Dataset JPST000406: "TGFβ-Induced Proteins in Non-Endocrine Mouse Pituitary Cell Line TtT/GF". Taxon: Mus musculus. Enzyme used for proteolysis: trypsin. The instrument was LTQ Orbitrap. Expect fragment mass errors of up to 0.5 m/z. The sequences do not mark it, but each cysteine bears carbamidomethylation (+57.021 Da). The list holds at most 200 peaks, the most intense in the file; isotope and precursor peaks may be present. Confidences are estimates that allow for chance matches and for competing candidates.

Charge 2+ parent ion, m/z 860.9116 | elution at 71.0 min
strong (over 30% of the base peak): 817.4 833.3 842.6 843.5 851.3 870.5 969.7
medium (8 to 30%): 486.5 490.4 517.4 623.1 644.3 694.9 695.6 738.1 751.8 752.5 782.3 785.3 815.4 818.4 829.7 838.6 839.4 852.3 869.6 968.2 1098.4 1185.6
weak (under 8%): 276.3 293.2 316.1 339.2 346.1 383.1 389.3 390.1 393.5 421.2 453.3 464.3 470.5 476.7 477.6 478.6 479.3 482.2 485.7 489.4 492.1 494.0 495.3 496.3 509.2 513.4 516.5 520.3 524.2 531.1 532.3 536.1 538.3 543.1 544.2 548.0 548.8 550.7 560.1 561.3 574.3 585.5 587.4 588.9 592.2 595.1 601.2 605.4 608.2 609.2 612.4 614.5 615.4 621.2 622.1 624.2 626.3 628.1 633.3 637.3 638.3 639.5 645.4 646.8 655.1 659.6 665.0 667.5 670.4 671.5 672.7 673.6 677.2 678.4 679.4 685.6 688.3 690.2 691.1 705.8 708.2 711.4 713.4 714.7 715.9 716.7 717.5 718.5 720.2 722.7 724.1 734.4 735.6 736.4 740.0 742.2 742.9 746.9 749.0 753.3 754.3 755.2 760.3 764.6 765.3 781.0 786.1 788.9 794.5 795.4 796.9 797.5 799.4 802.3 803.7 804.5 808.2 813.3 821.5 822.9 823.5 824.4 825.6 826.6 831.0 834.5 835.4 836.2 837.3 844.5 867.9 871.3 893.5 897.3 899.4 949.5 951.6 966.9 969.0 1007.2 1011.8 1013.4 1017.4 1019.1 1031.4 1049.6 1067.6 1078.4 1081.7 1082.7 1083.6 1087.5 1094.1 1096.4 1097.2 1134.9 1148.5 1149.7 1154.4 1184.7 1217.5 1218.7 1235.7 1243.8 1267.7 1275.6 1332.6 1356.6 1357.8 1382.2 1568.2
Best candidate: IDCFSEVPTSVFGEK(+6) (99%)
PTMs: a heavy SILAC label on K15
Elemental formula: C70[13C]6H115N17O26S
Theoretical neutral mass: 1719.8121 Da
Mass error: -2.0 ppm
Matched intensity: 28%
Backbone bonds with an ion: 7 of 14
From protein: Nucleolar protein 56 (Nop56, Q9D6Z1)
Protein positions: 382-396
Observed mass: 1719.809 Da
Stretches of unproven order: I1-C3, P8-V11, G13-K15
Peak labels:
m/z 339.2: y3
m/z 486.5: y4
m/z 623.1: b5
m/z 624.2: b5 M+1
m/z 738.1: y13-18(2+)
m/z 752.5: b6
m/z 753.3: b6 M+1
m/z 833.3: b7-18
m/z 834.5: b7-18 M+1
m/z 851.3: b7
m/z 852.3: b7 M+1
m/z 870.5: y8
m/z 871.3: y8 M+1
m/z 969.7: y9
m/z 1031.4: b9-18
m/z 1098.4: y10
m/z 1185.6: y11
m/z 1217.5: b11-18
m/z 1218.7: b11-18 M+1
m/z 1332.6: y12